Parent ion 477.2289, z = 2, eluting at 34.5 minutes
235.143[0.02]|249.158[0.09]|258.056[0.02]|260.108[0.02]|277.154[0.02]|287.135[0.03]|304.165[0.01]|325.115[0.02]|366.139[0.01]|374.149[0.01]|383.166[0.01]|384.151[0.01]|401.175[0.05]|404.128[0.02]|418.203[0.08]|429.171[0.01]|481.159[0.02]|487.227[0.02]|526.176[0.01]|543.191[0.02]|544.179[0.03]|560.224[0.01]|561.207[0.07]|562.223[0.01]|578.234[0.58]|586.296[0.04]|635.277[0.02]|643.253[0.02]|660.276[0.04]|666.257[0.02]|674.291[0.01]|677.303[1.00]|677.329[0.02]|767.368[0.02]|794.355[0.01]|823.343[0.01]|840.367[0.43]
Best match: LYVC[Carbamidomethyl]NER (0.99)
PTMs: carbamidomethylation on C4; Molecular formula: C40H64N12O13S; Monoisotopic mass: 952.4437 Da; Precursor mass error: -0.4 ppm; Explained intensity: 86%; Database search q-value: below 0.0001; Source protein: Reticulon-like protein 1 (rtn1, P53694); Protein positions: 272-278
Peak identities: a(2) at 249.158; internal VC[Carbamidomethyl] at 260.108; b(2) at 277.154; y(2)-NH3 at 287.135; y(2) at 304.165; internal VC[Carbamidomethyl]N at 374.149; y(3)-NH3 at 401.175; y(3) at 418.203; y(4)-H2O at 560.224; y(4)-NH3 at 561.207; y(4) at 578.234; y(5)-NH3 at 660.276; y(5) at 677.303; y(6)-NH3 at 823.343; y(6) at 840.367

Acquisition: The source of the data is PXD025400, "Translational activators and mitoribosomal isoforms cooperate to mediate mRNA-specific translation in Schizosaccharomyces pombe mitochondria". The sample material stems from Schizosaccharomyces pombe 927. Sample conditions: material: mitochondria; extract: anti-cMyc immunoprecipitate. Peptides were generated by digestion with trypsin. Instrument | timsTOF Pro.